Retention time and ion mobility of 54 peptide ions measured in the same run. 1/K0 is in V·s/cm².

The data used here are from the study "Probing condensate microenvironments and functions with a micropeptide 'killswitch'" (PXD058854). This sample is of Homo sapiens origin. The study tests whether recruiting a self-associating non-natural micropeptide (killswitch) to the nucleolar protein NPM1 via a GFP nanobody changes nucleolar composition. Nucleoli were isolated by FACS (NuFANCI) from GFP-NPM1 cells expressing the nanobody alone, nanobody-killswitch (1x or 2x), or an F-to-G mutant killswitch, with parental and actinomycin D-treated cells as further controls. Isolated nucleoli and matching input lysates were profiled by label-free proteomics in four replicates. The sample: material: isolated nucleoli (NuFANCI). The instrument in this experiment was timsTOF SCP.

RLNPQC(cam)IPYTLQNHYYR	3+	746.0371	33.2	0.941
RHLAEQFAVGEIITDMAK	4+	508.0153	45.1	0.804
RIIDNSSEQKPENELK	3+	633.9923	15.9	0.881
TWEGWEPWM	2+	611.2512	55.5	0.874
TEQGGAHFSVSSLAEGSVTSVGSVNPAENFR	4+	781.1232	44.3	0.951
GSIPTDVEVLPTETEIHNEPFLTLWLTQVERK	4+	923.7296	60.7	1.120
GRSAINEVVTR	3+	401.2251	17.3	0.721
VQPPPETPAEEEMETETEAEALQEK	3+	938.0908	38.4	1.089
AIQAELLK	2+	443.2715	28.3	0.793
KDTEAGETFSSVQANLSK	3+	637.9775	28.8	0.856
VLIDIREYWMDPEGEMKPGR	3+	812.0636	47.9	0.961
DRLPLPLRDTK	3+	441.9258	27.5	0.759
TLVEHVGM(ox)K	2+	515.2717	13.8	0.853
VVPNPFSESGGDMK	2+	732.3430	34.0	0.983
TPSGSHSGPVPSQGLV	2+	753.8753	27.0	0.999
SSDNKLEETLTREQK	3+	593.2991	20.6	0.864
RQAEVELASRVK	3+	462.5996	16.1	0.765
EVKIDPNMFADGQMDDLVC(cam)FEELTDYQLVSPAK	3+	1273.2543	61.6	1.191
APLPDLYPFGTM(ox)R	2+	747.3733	45.7	0.999
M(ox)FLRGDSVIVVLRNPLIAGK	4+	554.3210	48.8	0.837
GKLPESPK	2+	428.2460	11.7	0.783
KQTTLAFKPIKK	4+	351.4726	16.5	0.693
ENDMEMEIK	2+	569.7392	24.0	0.878
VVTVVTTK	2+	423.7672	17.1	0.764
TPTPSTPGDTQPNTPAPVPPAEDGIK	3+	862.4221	30.5	0.959
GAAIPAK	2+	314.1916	11.7	0.669
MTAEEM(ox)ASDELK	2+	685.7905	29.7	0.959
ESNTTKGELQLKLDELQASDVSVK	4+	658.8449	38.1	0.885
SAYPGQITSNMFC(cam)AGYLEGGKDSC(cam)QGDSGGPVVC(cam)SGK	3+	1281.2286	42.1	1.147
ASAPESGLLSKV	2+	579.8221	34.3	0.884
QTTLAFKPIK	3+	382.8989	27.3	0.749
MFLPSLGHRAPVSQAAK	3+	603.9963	31.2	0.882
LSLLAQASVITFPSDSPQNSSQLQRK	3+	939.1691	47.5	1.030
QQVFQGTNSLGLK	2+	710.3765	32.6	0.979
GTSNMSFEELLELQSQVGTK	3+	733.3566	51.3	0.945
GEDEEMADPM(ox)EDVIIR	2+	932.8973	33.8	1.096
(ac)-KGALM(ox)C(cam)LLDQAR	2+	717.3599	39.7	0.979
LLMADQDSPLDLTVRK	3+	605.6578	40.7	0.883
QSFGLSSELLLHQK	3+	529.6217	39.5	0.838
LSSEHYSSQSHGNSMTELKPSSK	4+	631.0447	15.3	0.884
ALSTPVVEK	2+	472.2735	20.6	0.782
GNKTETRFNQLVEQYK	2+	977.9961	28.5	1.133
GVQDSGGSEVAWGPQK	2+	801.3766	23.9	1.005
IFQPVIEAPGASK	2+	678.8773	35.8	0.933
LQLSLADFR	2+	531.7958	44.4	0.848
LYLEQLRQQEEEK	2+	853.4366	28.2	1.103
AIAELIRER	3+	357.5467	25.8	0.706
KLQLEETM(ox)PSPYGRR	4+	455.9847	28.5	0.770
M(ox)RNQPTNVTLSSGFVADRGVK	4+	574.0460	27.7	0.890
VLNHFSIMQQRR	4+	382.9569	24.5	0.727
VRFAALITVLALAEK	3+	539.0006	60.0	0.867
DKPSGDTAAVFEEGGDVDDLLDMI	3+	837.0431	62.2	0.938
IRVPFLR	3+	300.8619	36.5	0.668
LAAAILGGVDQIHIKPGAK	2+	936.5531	38.8	1.252